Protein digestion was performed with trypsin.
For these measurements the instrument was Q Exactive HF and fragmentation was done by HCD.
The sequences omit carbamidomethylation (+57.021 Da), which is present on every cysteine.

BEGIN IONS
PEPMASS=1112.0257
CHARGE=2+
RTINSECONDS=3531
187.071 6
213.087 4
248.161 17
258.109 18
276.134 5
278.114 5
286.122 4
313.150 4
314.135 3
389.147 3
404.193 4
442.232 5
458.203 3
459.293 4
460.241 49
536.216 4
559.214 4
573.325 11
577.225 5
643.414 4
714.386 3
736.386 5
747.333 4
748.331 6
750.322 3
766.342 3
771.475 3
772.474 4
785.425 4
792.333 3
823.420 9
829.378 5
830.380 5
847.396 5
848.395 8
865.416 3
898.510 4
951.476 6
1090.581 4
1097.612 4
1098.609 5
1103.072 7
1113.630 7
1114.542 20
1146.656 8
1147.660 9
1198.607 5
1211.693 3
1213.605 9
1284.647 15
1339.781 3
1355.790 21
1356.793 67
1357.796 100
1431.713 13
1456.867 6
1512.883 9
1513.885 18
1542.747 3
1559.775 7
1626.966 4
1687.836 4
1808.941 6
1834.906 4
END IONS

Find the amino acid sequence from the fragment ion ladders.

For the precursor at m/z 1112.0257 in charge state 2+, the neutral mass is 2222.037 Da.

y series, read from the C-terminus, starting from water plus a proton (19.018):
y2 248.161: +229.143 = a gap that fits K + T (order open)
y4 460.241: +212.080 = a gap that fits D + P (order open)
y5 573.325: +113.084 = L/I
y6 736.386: +163.061 = Y
y7 823.420: +87.034 = S
y8 951.476: +128.056 = Q
y9 1114.542: +163.066 = Y
y10 1213.605: +99.063 = V
y11 1284.647: +71.042 = A
y12 1431.713: +147.066 = F
y13 1559.775: +128.062 = Q
y14 1687.836: +128.061 = Q
y15 1834.906: +147.070 = F
MH+ minus the last y ion: 388.14 = residues left unassigned

Series: b; read from: N-terminus; start: a proton (1.007):
b(n) 187.071: +186.064 = a gap that fits W, or A + D, or E + G (order open)
b(n) 258.109: +71.038 = A
b(n) 389.147: +131.038 = M
b(n) 536.216: +147.069 = F
b(n) 792.333: +256.117 = tentatively Q + Q

Putting the steps together: {186.064}AMFQQFAVYQSYL{212.080}{229.143}. This is not a full sequence. I and L are not distinguished.

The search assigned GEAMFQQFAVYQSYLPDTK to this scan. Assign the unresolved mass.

GE weighs 186.064, for the gap of 186.064.
PD weighs 212.080, for the gap of 212.080.
TK weighs 229.143, for the gap of 229.143.
Calculated mass 2222.035 Da; observed 2222.037 Da.

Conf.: very strong
Peaks accounted for: 187.07 b2, 248.16 y2, 258.11 b3, 314.14 internal PDT, 389.15 b4, 404.19 internal FQQ, 442.23 y4-H2O, 460.24 y4, 536.22 b5, 573.33 y5, 736.39 y6, 792.33 b7, 823.42 y7, 951.48 y8, 1114.54 y9, 1213.61 y10, 1284.65 y11, 1431.71 y12, 1542.75 y13-NH3, 1559.78 y13, 1687.84 y14, 1834.91 y15